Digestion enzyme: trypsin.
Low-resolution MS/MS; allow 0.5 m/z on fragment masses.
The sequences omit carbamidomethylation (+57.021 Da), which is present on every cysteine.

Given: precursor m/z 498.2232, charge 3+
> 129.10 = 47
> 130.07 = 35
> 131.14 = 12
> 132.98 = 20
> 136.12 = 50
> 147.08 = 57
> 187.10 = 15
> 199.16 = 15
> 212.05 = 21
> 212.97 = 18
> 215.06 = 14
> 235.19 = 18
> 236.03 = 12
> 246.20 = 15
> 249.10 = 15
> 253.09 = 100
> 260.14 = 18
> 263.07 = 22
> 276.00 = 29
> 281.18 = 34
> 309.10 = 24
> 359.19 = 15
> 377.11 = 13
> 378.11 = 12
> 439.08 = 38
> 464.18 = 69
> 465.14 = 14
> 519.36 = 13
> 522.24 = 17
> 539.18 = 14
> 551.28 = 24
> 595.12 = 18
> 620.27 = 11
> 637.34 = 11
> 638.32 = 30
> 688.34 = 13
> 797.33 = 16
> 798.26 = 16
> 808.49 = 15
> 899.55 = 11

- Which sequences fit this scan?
  HDPNMTCDYVIK
Posterior probability: 99%

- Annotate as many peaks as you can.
  253.09	b2+
464.18	b4+
147.08	y1+
136.12	immonium Y
129.10	y1-H2O+
595.12	b5+
260.14	y2+
522.24	y4+
797.33	y6+
359.19	y3+
465.14	b4+ isotope
637.34	y5+
620.27	y5-NH3+

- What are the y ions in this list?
  y1, y2, y3, y4, y5 and y6.

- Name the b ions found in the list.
  b2, b4 and b5.